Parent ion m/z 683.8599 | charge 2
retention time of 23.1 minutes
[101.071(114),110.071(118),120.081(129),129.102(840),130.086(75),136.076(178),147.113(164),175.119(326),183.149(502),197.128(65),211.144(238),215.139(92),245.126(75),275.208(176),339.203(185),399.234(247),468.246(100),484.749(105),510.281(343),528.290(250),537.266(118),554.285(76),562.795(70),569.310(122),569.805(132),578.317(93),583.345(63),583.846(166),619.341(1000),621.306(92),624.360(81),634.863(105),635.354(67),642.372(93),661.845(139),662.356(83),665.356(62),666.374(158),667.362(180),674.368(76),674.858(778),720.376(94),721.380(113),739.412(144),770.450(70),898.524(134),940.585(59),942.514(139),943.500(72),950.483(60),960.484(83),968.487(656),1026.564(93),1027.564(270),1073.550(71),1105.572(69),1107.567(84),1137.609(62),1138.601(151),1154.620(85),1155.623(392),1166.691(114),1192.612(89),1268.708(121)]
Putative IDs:
- ELRPTMTLYSR - 0.99
Modified residues: none; Mass error: -1.6 ppm; Bonds covered: 6 of 10; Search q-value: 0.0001; Protein: Alanine racemase (Amuc_1850, B2UN53); Protein's organism: Akkermansia muciniphila; Observed mass: 1365.705 Da
Explained peaks:
[101.071(114) "?",110.071(118) "?",120.081(129) "?",129.102(840) "?",130.086(75) "?",136.076(178) "Y immonium",147.113(164) "?",175.119(326) "y(1)",183.149(502) "?",197.128(65) "?",211.144(238) "?",215.139(92) "a(2)",245.126(75) "y(2)-NH3",275.208(176) "?",339.203(185) "?",399.234(247) "b(3)",468.246(100) "?",484.749(105) "y(8)(2+)",510.281(343) "?",528.290(250) "?",537.266(118) "?",554.285(76) "y(9)-NH3(2+)",562.795(70) "y(9)(2+)",569.310(122) "?",569.805(132) "?",578.317(93) "?",583.345(63) "?",583.846(166) "?",619.341(1000) "y(10)(2+)",621.306(92) "?",624.360(81) "?",634.863(105) "?",635.354(67) "?",642.372(93) "?",661.845(139) "?",662.356(83) "?",665.356(62) "?",666.374(158) "?",667.362(180) "?",674.368(76) "?",674.858(778) "precursor-H2O(2+)",720.376(94) "?",721.380(113) "?",739.412(144) "?",770.450(70) "?",898.524(134) "?",940.585(59) "?",942.514(139) "b(8)",943.500(72) "?",950.483(60) "y(8)-H2O",960.484(83) "?",968.487(656) "y(8)",1026.564(93) "?",1027.564(270) "?",1073.550(71) "?",1105.572(69) "b(9)",1107.567(84) "y(9)-NH3",1137.609(62) "?",1138.601(151) "?",1154.620(85) "?",1155.623(392) "?",1166.691(114) "?",1192.612(89) "b(10)",1268.708(121) "?"]

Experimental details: The sample was prepared from Akkermansia muciniphila ATCC BAA-835. Recorded for this sample: strain: MucT (ATCC BAA-835); material: cells; medium: basal medium; treatment: vehicle control; time: 12 h. Peptides were produced with trypsin as the protease. Spectra were recorded on Orbitrap Exploris 480 using HCD fragmentation.